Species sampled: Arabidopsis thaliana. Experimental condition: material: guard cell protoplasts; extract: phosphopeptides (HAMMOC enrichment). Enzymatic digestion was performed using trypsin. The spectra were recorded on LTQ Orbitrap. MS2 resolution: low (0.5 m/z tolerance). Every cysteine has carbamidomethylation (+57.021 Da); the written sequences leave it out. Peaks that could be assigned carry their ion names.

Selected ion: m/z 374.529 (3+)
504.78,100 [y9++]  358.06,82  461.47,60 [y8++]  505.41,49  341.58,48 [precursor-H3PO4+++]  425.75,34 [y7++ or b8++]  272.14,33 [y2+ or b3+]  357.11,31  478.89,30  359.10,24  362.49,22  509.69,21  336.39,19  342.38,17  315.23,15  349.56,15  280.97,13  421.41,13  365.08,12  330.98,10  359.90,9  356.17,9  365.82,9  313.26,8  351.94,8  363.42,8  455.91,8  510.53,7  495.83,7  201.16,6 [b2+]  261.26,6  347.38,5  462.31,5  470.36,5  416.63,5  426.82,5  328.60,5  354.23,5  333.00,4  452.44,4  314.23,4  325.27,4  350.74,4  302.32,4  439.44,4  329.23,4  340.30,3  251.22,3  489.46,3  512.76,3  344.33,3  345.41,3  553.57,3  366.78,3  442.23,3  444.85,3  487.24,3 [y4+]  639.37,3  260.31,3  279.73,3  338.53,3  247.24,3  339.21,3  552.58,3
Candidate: ISAPS(ph)VKSPR (prob. 90%)
Molecular formula: C45H81N14O17P | Explained intensity: 33% | Cleavages seen: 3 of 9 | Residues the ladder does not order: A3-V6, K7-R10